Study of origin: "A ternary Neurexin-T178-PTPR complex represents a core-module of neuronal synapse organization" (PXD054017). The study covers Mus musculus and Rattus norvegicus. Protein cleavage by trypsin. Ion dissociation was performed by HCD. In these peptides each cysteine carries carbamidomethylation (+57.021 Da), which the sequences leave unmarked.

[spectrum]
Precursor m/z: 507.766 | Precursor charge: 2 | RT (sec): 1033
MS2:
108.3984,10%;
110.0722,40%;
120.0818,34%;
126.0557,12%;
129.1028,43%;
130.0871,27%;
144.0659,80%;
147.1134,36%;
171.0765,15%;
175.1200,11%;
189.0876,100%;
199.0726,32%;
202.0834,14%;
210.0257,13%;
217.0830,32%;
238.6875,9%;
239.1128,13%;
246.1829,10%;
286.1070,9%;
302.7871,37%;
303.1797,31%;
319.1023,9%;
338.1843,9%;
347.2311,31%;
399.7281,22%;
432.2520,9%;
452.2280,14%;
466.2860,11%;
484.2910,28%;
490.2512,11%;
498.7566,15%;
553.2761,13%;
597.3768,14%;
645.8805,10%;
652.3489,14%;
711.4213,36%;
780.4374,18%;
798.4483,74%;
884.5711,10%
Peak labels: a2 189.0876, y7 798.4483, y1-H2O 129.1028, immonium H 110.0722, y6 711.4213, y1 147.1134, b2-H2O 199.0726, b2 217.0830, y3 347.2311, y4 484.2910, y1-NH3 130.0871, y7++ 399.7281, y7-H2O 780.4374, precursor-H2O++ 498.7566, internal SNLH 452.2280, y5 597.3768, internal SN 202.0834, y4-H2O 466.2860, y2 246.1829, b3-H2O 286.1070, internal HTV 338.1843
Possible sequences:
1. DTSNLHTVK (confident)
Modifications: none
Monoisotopic mass: 1013.5142 Da
Matched intensity: 64%
Bond coverage: 7 of 8
Precursor neutral mass: 1013.517 Da